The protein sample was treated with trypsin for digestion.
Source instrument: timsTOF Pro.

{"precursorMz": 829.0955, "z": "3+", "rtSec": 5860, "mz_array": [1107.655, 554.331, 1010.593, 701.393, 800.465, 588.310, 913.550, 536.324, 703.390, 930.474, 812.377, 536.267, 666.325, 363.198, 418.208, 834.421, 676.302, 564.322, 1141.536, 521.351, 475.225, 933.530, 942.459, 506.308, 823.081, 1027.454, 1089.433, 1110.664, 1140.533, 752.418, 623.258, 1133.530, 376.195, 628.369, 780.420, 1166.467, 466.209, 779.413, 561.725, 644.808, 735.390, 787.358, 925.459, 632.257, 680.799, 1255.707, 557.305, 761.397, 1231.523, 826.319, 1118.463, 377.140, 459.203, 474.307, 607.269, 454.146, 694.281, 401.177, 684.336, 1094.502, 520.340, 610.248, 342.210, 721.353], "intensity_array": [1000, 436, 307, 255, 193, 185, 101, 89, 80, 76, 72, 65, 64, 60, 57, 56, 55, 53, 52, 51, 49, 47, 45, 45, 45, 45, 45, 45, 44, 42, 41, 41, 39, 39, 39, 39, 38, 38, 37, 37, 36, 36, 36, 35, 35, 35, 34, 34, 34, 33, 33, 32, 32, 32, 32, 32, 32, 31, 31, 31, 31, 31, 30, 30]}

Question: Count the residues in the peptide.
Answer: The peptide has 22 residues.

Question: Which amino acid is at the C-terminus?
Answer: Arginine, R.

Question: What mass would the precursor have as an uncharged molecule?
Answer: M = (m/z − 1.00728) × 3 = 2484.265 Da.

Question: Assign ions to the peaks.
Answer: y3-NH3 = 401.177; y3 = 418.208; y4 = 475.225; a5 = 536.324; y10++ = 554.331; b5 = 564.322; y5 = 588.310; y6 = 701.393; b8-H2O = 761.397; b8 = 779.413; y7 = 800.465; parent-H2O+++ = 823.081; y8 = 913.550; b9 = 942.459; y9 = 1010.593; y10 = 1107.655; b11 = 1231.523

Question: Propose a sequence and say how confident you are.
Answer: IVFGFGGTYEC(+57.02)FPPLVLIGNER (very strong)

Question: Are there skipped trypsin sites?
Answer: Zero missed sites.

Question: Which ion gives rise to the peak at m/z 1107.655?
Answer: The signal at m/z 1107.655 is annotated y10: the last 10 residues (PPLVLIGNER), charge 1+.

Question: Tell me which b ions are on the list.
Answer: b5, b8, b9 and b11.

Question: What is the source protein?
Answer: Beta-2-glycoprotein 1 (APOH, C0H7U1, Salmo salar), residues 166 to 187; number of other genes with the same peptide: 1.